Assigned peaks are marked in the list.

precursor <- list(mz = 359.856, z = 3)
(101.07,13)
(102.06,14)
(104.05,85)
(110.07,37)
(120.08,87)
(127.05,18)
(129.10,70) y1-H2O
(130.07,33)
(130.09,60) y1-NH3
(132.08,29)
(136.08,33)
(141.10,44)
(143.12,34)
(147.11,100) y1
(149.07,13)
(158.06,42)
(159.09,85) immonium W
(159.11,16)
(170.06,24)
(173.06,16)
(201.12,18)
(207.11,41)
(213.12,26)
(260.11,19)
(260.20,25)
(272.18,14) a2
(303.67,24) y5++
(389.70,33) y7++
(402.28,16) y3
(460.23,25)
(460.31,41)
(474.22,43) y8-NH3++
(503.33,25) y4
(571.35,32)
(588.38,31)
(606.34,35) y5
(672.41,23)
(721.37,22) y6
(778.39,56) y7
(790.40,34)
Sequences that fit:
1. IWGDCTVRK 99%
Modifications: none | Calculated mass: 1076.5437 Da | Explained intensity: 41% | Backbone bonds with an ion: 6 of 8 | Taxon: Mus musculus | Precursor neutral mass: 1076.546 Da | Stretches of unproven order: I1-W2, V7-R8

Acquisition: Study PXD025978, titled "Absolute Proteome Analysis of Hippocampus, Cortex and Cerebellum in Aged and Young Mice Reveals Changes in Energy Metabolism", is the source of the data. The sample derives from Mus musculus. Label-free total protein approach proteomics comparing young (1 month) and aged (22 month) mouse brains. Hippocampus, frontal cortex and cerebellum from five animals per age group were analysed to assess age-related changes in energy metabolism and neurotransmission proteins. The sample: strain: C57BL/10J; extract: SDS lysate, MED FASP LysC and trypsin digest. enzyme=trypsin. How were the spectra acquired? On Q Exactive HF, using HCD.